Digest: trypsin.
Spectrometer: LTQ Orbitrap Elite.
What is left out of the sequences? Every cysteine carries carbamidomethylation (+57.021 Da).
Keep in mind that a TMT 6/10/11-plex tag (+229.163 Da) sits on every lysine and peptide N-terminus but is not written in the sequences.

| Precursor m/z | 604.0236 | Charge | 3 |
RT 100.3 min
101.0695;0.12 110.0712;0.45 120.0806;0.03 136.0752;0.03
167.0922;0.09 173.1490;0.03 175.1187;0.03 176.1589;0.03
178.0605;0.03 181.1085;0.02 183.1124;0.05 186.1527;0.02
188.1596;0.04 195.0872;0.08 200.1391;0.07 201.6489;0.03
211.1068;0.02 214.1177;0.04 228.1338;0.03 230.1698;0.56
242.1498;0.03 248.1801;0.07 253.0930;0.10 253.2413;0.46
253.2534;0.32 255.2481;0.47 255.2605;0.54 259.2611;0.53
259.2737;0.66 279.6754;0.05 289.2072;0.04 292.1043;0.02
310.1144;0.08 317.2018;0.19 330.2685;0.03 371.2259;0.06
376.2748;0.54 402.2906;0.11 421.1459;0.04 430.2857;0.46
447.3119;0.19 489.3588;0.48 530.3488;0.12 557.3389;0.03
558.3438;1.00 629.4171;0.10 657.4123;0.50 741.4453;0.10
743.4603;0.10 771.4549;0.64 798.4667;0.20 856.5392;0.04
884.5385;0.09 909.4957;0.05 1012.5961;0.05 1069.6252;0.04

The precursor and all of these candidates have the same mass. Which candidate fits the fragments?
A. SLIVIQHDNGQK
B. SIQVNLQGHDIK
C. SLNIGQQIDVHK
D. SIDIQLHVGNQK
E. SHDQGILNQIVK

B (SIQVNLQGHDIK).

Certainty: confident
Fragment ions: 376.2748 y1, 489.3588 y2, 741.4453 y4, 371.2259 y4++, 798.4667 y5, 317.2018 b1, 430.2857 b2, 558.3438 b3, 657.4123 b4, 771.4549 b5, 884.5385 b6, 1012.5961 b7, 1069.6252 b8, 909.4957 y6-NH3, 289.2072 a1, 402.2906 a2, 530.3488 a3, 629.4171 a4, 743.4603 a5, 856.5392 a6, 167.0922 internal GH-CO, 195.0872 internal GH, 200.1391 internal QV-CO, 214.1177 internal VN, 228.1338 internal QV, 242.1498 internal IQ, 253.0930 internal HD, 310.1144 internal GHD, 101.0695 immonium Q, 110.0712 immonium H, 230.1698 tag ion